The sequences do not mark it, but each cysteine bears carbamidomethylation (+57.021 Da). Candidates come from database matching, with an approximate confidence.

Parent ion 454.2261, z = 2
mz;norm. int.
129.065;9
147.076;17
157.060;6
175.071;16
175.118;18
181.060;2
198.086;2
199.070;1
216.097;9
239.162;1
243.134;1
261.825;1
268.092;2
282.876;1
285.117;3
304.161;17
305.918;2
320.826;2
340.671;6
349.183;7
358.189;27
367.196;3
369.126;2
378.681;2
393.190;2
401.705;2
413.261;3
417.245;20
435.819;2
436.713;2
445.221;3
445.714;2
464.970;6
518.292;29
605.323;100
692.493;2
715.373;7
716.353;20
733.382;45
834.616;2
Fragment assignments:
y(1) +R	175.118
y(2) +E	304.161
y(3) +L	417.245
y(4) +T	518.292
y(5) +S	605.323
y(6) +Q	733.382
y(6) 2+	367.196
b(2) +SS	175.071
y(6)-H2O	715.373
y(6)-NH3	716.353
y(6)-H2O 2+	358.189
y(7)-H2O 2+	401.705
b(2)-H2O	157.060
b(3)-H2O	285.117
a(2)	147.076
precursor-H2O 2+	445.221
precursor-NH3 2+	445.714
internal SQ-H2O	198.086
internal SQ	216.097
internal LE	243.134
Best hit: SSQSTLER
Estimated confidence: 0.99
Modifications: none
Monoisotopic mass: 906.4407 Da
Mass error: -3.3 ppm
Bond coverage: 6 of 7
Precursor neutral mass: 906.438 Da

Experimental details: Material from Homo sapiens was analysed. Protease for the digest: trypsin. The fragments were produced by HCD.